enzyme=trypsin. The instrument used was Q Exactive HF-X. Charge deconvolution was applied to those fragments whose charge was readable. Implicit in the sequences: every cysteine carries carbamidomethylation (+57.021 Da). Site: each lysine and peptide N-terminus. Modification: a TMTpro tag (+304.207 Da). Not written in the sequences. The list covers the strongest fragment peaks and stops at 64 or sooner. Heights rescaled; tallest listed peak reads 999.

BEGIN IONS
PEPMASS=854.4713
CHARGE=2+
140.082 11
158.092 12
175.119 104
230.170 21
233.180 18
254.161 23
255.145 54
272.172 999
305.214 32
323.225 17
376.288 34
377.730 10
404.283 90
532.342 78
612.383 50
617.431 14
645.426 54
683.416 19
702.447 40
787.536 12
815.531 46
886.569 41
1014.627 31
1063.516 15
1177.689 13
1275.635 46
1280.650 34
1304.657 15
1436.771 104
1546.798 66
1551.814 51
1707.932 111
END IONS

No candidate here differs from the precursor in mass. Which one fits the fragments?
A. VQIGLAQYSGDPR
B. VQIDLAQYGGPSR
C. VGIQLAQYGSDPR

A, VQIGLAQYSGDPR.

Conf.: 99%
Annotation: y2 (272.17) | parent (1707.93) | y1 (175.12) | b11 (1436.77) | b1 (404.28) | b2 (532.34) | b3 (645.43) | y2-NH3 (255.15) | b5 (815.53) | b6 (886.57) | b4 (702.45) | a1 (376.29) | intact tag (305.21) | b7 (1014.63) | y2-H2O (254.16) | y10 (1063.52) | y12 (1304.66) | a3 (617.43) | b8 (1177.69) | a5 (787.54) | y1-NH3 (158.09)